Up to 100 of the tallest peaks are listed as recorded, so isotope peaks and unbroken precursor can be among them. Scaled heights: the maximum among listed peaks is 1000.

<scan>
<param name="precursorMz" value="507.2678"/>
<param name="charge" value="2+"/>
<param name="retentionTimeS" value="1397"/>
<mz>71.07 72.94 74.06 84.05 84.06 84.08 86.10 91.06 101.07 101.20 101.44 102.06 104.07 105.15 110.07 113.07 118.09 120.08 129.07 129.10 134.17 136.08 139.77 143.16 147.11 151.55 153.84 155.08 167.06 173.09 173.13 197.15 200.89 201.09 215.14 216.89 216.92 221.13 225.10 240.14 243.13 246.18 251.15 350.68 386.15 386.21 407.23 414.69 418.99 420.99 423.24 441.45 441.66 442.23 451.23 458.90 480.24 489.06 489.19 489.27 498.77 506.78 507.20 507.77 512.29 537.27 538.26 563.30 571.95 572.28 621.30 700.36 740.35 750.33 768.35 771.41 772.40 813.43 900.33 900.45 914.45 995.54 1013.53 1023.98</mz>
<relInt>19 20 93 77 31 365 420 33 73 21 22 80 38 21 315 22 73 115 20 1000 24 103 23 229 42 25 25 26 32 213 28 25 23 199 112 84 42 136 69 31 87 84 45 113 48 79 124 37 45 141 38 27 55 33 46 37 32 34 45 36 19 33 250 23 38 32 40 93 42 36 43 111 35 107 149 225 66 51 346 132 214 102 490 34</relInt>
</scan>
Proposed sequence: AELHSTEKV [almost certain, 99%]
Molecular formula: C43H72N12O16; Mass error: +2.1 ppm; Bonds covered: 6 of 8; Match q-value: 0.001; Species: Homo sapiens
Peak annotations: 1013.53 precursor | 86.10 imm(L/I) | 84.08 imm(K-17) | 110.07 imm(H) | 173.09 a2 | 201.09 b2 | 768.35 b7 | 407.23 y7^2+ | 350.68 y6^2+ | 700.36 y6 | 750.33 b7-18 | 74.06 imm(T) | 563.30 y5 | 246.18 y2 | 102.06 imm(E) | 84.05 imm(E-18) | 118.09 y1 | 813.43 y7 | 451.23 b4 | 621.30 b6-18 | 538.26 b5 | 423.24 a4 | 740.35 a7

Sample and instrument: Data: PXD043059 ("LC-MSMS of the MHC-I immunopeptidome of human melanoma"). In terms of species, the sample is from Homo sapiens. No digest: the peptides were measured without adding a protease. Which instrument? orbitrap.